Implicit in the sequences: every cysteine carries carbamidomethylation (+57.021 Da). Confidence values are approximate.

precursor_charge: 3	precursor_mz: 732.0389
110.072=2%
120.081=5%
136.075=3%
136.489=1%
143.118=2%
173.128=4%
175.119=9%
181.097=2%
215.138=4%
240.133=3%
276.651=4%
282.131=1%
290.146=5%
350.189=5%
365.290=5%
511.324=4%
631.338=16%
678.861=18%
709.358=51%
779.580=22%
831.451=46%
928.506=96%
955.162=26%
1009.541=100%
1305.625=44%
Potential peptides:
* VTGFEGLGKDDFPTVVLEDR, 90%
Formula: C98H152N24O33
Explained intensity: 48%
From protein: Uncharacterized protein (CHLRE_17g717750v5, A8JIF2)
Protein positions: 176-195
Protein's organism: Chlamydomonas reinhardtii
Precursor neutral mass: 2193.095 Da
Peaks accounted for:
ion	m/z
imm. F	120.08
a2	173.13
y1	175.12
b3-H2O	240.13
y2	290.15
y5	631.34
y7	831.45
y8	928.51
y11	1305.63

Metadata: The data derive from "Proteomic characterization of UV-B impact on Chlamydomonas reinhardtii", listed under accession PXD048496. Material from Chlamydomonas reinhardtii was analysed. Proteolysis was carried out with trypsin. What were the spectra measured on? Q Exactive HF.